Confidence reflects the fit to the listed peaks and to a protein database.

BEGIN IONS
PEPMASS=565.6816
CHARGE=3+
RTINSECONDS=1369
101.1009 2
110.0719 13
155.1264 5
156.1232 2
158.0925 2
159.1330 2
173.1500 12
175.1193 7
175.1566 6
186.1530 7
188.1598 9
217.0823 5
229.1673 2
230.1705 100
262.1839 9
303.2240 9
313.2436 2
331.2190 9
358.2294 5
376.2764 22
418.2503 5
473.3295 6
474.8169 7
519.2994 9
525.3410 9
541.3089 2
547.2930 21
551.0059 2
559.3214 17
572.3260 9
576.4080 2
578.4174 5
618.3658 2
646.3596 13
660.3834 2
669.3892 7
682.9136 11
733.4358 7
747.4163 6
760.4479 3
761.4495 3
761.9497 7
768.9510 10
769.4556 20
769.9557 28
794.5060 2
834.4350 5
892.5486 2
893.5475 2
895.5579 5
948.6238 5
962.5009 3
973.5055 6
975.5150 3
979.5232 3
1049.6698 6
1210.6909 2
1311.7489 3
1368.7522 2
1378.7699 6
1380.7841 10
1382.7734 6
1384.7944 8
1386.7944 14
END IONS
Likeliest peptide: (tmt)-TSEVTSQK(tmt)K(tmt)
Conf.: near certain, 99%
Other possibilities: n/a
Mods: a TMT 6/10/11-plex tag on the N-terminus, a TMT 6/10/11-plex tag on K8 and a TMT 6/10/11-plex tag on K9 | Elemental formula: C65[13C]12H134N15[15N]3O23 | Monoisotopic mass: 1694.0183 Da | Share of listed intensity explained: 45% | Backbone bonds with an ion: 8 of 8 | From protein: Titin (Ttn, A2ASS6) | Location: 34746-34754 | Organism: Mus musculus | Residues the ladder does not order: none
Peaks accounted for:
mz,ion
376.2764,y1+
948.6238,y4+
474.8169,y4++
1049.6698,y5+
525.3410,y5++
682.9136,y8++
331.2190,b1+
418.2503,b2+
547.2930,b3+
646.3596,b4+
747.4163,b5+
834.4350,b6+
962.5009,b7+
660.3834,b8++
303.2240,a1+
519.2994,a3+
618.3658,a4+
230.1705,cleaved tag

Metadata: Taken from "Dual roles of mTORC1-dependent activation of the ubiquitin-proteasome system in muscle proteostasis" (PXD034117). Organism: Mus musculus. Sample conditions: material: skeletal muscle. Protein digestion was performed with trypsin. The mass spectrometer used for acquisition was Q Exactive HF.